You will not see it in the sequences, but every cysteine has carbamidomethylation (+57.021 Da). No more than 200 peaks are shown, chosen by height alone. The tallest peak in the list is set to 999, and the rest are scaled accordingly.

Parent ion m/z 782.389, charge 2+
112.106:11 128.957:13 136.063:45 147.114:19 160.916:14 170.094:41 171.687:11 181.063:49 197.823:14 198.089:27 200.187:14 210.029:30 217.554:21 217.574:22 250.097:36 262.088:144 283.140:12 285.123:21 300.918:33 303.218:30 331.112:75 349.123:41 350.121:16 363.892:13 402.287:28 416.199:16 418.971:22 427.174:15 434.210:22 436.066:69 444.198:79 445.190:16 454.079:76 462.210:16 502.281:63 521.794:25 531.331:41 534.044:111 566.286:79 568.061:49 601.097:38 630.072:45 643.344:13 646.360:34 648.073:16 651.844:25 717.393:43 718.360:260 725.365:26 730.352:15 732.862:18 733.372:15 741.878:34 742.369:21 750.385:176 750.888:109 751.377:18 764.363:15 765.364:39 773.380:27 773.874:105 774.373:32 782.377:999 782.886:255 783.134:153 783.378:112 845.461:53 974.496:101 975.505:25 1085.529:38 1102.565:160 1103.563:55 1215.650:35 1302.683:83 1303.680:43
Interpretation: NM[Oxidation]SIQEQADEVRK
Confidence: 99%
PTMs: oxidation on M2; Formula: C62H106N20O25S; Intensity explained: 39%; Protein's organism: Carnobacterium divergens; Observed mass: 1562.763 Da
Assignments:
750.385: precursor-CH4SO++
1102.565: y9
262.088: b2
783.378: b7-CH4SO
750.888: precursor-CH4SO++ isotope
773.874: precursor-NH3++
974.496: y8
1302.683: y11
444.198: b4-H2O
331.112: b3-H2O
1103.563: y9 isotope
845.461: y7
717.393: y6
1303.680: y11 isotope
531.331: y4
349.123: b3
1085.529: y9-NH3
1215.650: y10
646.360: y5
774.373: precursor-NH3++ isotope
303.218: y2
402.287: y3
773.380: precursor-H2O++
198.089: b2-CH4SO
725.365: y12++
651.844: y11++
975.505: y8 isotope
434.210: a4
285.123: b3-CH4SO
147.114: y1
462.210: b4

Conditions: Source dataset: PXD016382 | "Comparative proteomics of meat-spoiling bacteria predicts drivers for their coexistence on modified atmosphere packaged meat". The sample: material: bacterial cells; medium: meat simulation medium; time: exponential growth phase. Cleavage enzyme: trypsin. Instrument: Q Exactive HF-X (fragmentation by HCD).